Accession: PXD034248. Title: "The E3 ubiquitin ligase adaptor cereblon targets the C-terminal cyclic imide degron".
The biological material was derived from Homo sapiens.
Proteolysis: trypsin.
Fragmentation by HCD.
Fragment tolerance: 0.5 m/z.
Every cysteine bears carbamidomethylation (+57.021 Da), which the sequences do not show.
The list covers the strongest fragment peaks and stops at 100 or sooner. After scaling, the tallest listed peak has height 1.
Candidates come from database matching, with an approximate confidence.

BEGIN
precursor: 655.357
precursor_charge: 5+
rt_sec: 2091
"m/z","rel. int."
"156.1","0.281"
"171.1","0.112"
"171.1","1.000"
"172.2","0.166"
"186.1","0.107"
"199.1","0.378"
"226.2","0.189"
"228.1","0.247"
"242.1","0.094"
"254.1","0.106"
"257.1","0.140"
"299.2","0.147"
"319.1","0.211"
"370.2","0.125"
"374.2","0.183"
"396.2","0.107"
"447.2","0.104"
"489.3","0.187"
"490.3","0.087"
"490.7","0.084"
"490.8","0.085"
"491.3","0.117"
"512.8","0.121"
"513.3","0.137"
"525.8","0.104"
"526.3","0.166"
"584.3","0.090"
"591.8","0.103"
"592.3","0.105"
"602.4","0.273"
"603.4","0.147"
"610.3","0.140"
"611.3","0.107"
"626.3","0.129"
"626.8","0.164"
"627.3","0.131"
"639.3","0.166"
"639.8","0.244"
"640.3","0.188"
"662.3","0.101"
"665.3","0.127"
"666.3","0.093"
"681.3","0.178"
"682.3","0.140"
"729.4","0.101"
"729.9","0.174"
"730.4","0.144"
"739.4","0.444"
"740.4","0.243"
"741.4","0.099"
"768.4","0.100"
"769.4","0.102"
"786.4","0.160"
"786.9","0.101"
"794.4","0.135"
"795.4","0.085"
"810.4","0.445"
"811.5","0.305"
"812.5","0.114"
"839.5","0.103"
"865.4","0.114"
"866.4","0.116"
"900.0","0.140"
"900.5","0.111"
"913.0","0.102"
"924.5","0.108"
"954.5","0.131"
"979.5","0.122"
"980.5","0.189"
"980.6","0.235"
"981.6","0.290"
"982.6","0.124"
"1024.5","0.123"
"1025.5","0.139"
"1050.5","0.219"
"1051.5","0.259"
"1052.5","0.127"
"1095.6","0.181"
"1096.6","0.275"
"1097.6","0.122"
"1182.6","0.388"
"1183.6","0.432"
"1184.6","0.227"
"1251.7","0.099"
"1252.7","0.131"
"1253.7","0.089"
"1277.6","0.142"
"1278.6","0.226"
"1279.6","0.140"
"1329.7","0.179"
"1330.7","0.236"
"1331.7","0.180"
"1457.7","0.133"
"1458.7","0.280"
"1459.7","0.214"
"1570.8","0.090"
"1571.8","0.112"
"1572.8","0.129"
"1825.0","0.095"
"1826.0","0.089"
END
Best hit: no peptide assigned